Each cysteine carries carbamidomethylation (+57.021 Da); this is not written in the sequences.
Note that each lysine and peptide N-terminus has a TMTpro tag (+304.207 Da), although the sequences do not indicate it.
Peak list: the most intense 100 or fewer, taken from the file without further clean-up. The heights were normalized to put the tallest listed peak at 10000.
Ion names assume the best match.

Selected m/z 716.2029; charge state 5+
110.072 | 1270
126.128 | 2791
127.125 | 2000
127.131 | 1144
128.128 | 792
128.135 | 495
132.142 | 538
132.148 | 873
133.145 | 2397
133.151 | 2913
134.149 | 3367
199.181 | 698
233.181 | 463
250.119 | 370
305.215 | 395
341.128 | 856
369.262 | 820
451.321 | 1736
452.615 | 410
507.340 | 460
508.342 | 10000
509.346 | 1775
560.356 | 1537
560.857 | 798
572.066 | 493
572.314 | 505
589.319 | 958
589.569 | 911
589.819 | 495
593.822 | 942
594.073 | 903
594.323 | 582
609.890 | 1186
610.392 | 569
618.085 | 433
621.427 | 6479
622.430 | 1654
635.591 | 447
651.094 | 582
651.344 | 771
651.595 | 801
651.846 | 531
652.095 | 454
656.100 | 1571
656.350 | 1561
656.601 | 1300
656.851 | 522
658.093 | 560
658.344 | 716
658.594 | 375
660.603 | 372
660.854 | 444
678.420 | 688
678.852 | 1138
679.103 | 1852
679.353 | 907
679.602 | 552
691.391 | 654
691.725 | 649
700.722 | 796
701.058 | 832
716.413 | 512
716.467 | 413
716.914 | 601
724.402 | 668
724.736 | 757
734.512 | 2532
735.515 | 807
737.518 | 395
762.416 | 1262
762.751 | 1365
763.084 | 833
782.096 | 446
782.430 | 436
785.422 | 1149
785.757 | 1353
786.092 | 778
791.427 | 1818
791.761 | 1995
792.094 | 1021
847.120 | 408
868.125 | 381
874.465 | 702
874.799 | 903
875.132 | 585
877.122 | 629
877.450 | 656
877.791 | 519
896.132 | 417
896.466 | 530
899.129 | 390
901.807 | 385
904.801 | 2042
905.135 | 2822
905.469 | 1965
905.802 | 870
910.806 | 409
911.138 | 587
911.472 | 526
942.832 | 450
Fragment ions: y(1) (451.32), y(2) (508.34), y(3) (621.43), y(4) (734.51), b(1) (737.52), b(1)²⁺ (369.26), b(5)²⁺ (560.36), b(6)²⁺ (609.89), b(7)²⁺ (678.42), b(7)³⁺ (452.62), b(14)³⁺ (700.72), b(15)³⁺ (724.40), b(16)³⁺ (762.42), b(17)³⁺ (791.43), b(19)³⁺ (877.12), b(20)³⁺ (910.81), H immonium (110.07), intact tag (305.22), reporter (126.13), reporter (127.13), reporter (127.13), reporter (128.13), reporter (128.14), reporter (132.14), reporter (132.15), reporter (133.15), reporter (133.15), reporter (134.15), y(2) M+1 (509.35), b(5)²⁺ M+1 (560.86), b(6)²⁺ M+1 (610.39), y(3) M+1 (622.43), b(14)³⁺ M+1 (701.06), b(15)³⁺ M+1 (724.74), y(4) M+1 (735.52), b(16)³⁺ M+1 (762.75), b(16)³⁺ M+2 (763.08), b(17)³⁺ M+1 (791.76), b(17)³⁺ M+2 (792.09), b(19)³⁺ M+1 (877.45), b(19)³⁺ M+2 (877.79), b(20)³⁺ M+1 (911.14), b(20)³⁺ M+2 (911.47)
Proposed peptide: KPVGEVHSQFSTGHANSPCTIIIGK
Est. probability: 99%
PTMs: only the fixed ones
Chemical formula: C140[13C]21H261N37[15N]6O45S
Monoisotopic mass: 3575.9704 Da
Mass error: +2.2 ppm
Share of listed intensity explained: 59%
Protein: Proliferation marker protein Ki-67 (MKI67, P46013)
Protein positions: 697-721
Precursor neutral mass: 3575.978 Da

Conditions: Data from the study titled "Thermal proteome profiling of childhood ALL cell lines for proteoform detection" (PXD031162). Material from Homo sapiens was analysed. Conditions of this sample: material: cells; health: childhood B cell precursor acute lymphoblastic leukemia; extract: soluble protein after heat treatment; fraction: 55. Digestion was done with trypsin. Instrument: Q Exactive HF; fragmentation: HCD.